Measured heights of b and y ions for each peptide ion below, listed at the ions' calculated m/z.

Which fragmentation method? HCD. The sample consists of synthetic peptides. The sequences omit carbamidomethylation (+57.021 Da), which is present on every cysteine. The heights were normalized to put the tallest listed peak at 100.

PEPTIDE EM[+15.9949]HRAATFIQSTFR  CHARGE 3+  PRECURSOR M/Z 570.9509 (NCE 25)
Masse 175.119, Int. 4 [y1];
Masse 319.666, Int. 9 [y5²⁺];
Masse 322.187, Int. 4 [y2];
Masse 356.663, Int. 7 [b6²⁺];
Masse 376.208, Int. 10 [y6²⁺];
Masse 407.187, Int. 14 [b7²⁺];
Masse 423.235, Int. 12 [y3];
Masse 449.743, Int. 3 [y7²⁺];
Masse 480.721, Int. 27 [b8²⁺];
Masse 510.267, Int. 60 [y4];
Masse 537.263, Int. 19 [b9²⁺];
Masse 601.293, Int. 15 [b10²⁺];
Masse 638.326, Int. 100 [y5];
Masse 717.884, Int. 25 [y12²⁺];
Masse 751.410, Int. 30 [y6];
Masse 813.367, Int. 3 [b7];
Masse 898.478, Int. 11 [y7];
Masse 960.436, Int. 24 [b8];
Masse 999.526, Int. 4 [y8];
Masse 1073.520, Int. 9 [b9]

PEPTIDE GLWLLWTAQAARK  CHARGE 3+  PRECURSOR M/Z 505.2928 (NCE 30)
Masse 147.113, Int. 27 [y1];
Masse 171.113, Int. 43 [b2];
Masse 303.214, Int. 9 [y2];
Masse 357.192, Int. 31 [b3];
Masse 373.219, Int. 10 [y7²⁺];
Masse 374.251, Int. 9 [y3];
Masse 445.288, Int. 23 [y4];
Masse 466.259, Int. 72 [y8²⁺];
Masse 522.801, Int. 100 [y9²⁺];
Masse 573.347, Int. 36 [y5];
Masse 579.343, Int. 71 [y10²⁺];
Masse 644.384, Int. 44 [y6];
Masse 672.383, Int. 78 [y11²⁺];
Masse 745.432, Int. 71 [y7];
Masse 931.511, Int. 55 [y8];
Masse 1044.595, Int. 32 [y9];
Masse 1157.679, Int. 8 [y10]

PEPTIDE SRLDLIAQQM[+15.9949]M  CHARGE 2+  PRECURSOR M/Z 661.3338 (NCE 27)
Masse 150.058, Int. 4 [y1];
Masse 244.140, Int. 2 [b2];
Masse 297.094, Int. 41 [y2];
Masse 357.224, Int. 2 [b3];
Masse 385.232, Int. 6 [b7²⁺];
Masse 425.152, Int. 24 [y3];
Masse 449.261, Int. 11 [b8²⁺];
Masse 472.251, Int. 13 [b4];
Masse 513.291, Int. 17 [b9²⁺];
Masse 553.211, Int. 7 [y4];
Masse 585.336, Int. 24 [b5];
Masse 586.808, Int. 29 [b10²⁺];
Masse 624.248, Int. 22 [y5];
Masse 698.420, Int. 100 [b6];
Masse 737.332, Int. 5 [y6];
Masse 769.457, Int. 55 [b7];
Masse 897.515, Int. 64 [b8];
Masse 1025.574, Int. 53 [b9];
Masse 1172.609, Int. 5 [b10]

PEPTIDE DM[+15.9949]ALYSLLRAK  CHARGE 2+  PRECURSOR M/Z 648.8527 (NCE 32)
Masse 147.113, Int. 2 [y1];
Masse 218.150, Int. 3 [y2];
Masse 263.070, Int. 62 [b2];
Masse 334.107, Int. 90 [b3];
Masse 374.251, Int. 10 [y3];
Masse 425.761, Int. 3 [y7²⁺];
Masse 447.191, Int. 15 [b4];
Masse 482.303, Int. 4 [y8²⁺];
Masse 487.335, Int. 13 [y4];
Masse 517.821, Int. 8 [y9²⁺];
Masse 540.281, Int. 1 [b9²⁺];
Masse 575.800, Int. 1 [b10²⁺];
Masse 591.339, Int. 6 [y10²⁺];
Masse 600.419, Int. 13 [y5];
Masse 610.254, Int. 2 [b5];
Masse 687.451, Int. 61 [y6];
Masse 697.286, Int. 1 [b6];
Masse 810.370, Int. 1 [b7];
Masse 850.515, Int. 100 [y7];
Masse 963.599, Int. 33 [y8];
Masse 1034.636, Int. 37 [y9];
Masse 1079.555, Int. 1 [b9];
Masse 1150.593, Int. 1 [b10]

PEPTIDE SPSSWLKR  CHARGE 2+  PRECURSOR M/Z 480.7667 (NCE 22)
Masse 175.119, Int. 41 [y1];
Masse 185.092, Int. 46 [b2];
Masse 272.124, Int. 6 [b3];
Masse 303.214, Int. 10 [y2];
Masse 359.156, Int. 8 [b4];
Masse 388.724, Int. 92 [y6²⁺];
Masse 416.298, Int. 26 [y3];
Masse 437.251, Int. 97 [y7²⁺];
Masse 602.377, Int. 25 [y4];
Masse 689.409, Int. 45 [y5];
Masse 776.441, Int. 100 [y6];
Masse 786.414, Int. 9 [b7]

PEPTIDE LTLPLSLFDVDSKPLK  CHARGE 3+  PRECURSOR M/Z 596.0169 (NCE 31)
Masse 147.113, Int. 5 [y1];
Masse 215.139, Int. 22 [b2];
Masse 286.692, Int. 1 [y5²⁺];
Masse 344.205, Int. 2 [y6²⁺];
Masse 357.250, Int. 13 [y3];
Masse 393.740, Int. 3 [y7²⁺];
Masse 485.345, Int. 2 [y4];
Masse 524.787, Int. 3 [y9²⁺];
Masse 572.377, Int. 7 [y5];
Masse 581.329, Int. 2 [y10²⁺];
Masse 624.845, Int. 14 [y11²⁺];
Masse 681.387, Int. 9 [y12²⁺];
Masse 687.404, Int. 9 [y6];
Masse 729.914, Int. 100 [y13²⁺];
Masse 786.456, Int. 40 [y14²⁺];
Masse 786.472, Int. 40 [y7];
Masse 836.980, Int. 4 [y15²⁺];
Masse 901.499, Int. 12 [y8];
Masse 1048.567, Int. 16 [y9];
Masse 1161.651, Int. 5 [y10];
Masse 1248.683, Int. 13 [y11];
Masse 1361.767, Int. 3 [y12];
Masse 1458.820, Int. 1 [y13]